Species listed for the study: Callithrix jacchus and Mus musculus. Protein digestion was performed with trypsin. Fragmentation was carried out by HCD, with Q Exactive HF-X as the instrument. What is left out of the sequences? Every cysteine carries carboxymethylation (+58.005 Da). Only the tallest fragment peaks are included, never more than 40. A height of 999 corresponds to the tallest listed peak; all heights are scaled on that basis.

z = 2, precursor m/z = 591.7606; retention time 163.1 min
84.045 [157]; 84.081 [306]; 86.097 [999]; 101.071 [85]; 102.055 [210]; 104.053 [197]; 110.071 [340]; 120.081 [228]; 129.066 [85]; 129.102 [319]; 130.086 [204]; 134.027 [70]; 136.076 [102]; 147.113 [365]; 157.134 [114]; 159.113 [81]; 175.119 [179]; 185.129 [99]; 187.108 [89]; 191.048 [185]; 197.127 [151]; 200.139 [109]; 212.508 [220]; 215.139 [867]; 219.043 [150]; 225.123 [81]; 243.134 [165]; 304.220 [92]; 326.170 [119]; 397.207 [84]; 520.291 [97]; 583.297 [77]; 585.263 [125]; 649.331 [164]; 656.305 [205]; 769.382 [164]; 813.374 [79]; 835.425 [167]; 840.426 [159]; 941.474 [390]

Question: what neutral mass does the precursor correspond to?
1181.507 Da [(m/z − 1.00728) × 2].

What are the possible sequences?
GCESVEMTLR
Confidence in the match: 99%
Also possible: n/a

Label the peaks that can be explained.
[(175.119, "y1+"), (520.291, "y4+"), (649.331, "y5+"), (835.425, "y7+"), (219.043, "b2+"), (191.048, "a2+"), (84.045, "imm(E-H2O)"), (86.097, "imm(L/I)"), (102.055, "imm(E)"), (104.053, "imm(M)")]

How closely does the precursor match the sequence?
With a calculated m/z of 591.7601, the error comes to +0.8 ppm.

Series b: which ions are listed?
b2.

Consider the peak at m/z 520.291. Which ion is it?
Ion y4+ is the peak at m/z 520.291: the last 4 residues (MTLR), charge 1+.